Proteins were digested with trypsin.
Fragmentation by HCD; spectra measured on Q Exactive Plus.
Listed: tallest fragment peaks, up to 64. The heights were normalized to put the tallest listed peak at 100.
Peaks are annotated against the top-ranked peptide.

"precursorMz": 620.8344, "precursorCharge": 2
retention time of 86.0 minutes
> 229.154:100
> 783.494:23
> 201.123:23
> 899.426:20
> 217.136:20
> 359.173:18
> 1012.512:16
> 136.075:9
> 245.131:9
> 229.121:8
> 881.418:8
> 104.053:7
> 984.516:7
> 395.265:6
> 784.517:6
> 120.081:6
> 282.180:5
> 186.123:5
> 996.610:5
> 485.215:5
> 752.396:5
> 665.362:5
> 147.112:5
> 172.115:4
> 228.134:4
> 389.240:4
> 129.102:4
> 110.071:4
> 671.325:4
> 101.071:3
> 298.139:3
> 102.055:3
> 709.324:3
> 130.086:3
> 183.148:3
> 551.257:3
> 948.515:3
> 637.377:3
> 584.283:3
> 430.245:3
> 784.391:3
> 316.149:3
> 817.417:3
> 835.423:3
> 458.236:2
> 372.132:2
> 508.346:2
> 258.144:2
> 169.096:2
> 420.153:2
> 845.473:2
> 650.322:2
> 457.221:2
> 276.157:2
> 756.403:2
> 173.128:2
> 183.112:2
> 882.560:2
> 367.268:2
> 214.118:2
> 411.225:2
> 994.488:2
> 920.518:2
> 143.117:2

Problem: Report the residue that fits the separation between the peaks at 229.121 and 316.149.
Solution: With a residue mass of 87.032, serine (S) matches the gap of 87.028.

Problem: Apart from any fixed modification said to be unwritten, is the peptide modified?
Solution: Yes - oxidation on M8.

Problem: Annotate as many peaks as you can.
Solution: y2 229.154, b2 229.121, b3 316.149, b6 665.362, b7 752.396, b8 899.426, b9 1012.512, b3-H2O 298.139, b4-H2O 411.225, b8-H2O 881.418, b9-CH4SO 948.515, b9-H2O 994.488, a2 201.123, a9 984.516, int. HSM(ox) 372.132, int. HSM(ox)I 485.215, imm. M 104.053, imm. H 110.071

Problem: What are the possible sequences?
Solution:
1. DLSLVHSM(ox)IPL, 99%

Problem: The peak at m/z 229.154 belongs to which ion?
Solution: Assignment for m/z 229.154: y2, i.e. the last 2 residues (PL), charge 1+.

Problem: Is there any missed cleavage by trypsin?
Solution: No missed sites.

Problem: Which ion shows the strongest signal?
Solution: The signal at m/z 229.154 corresponds to y2, namely the last 2 residues (PL), charge 1+.

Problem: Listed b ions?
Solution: b2, b3, b6, b7, b8 and b9.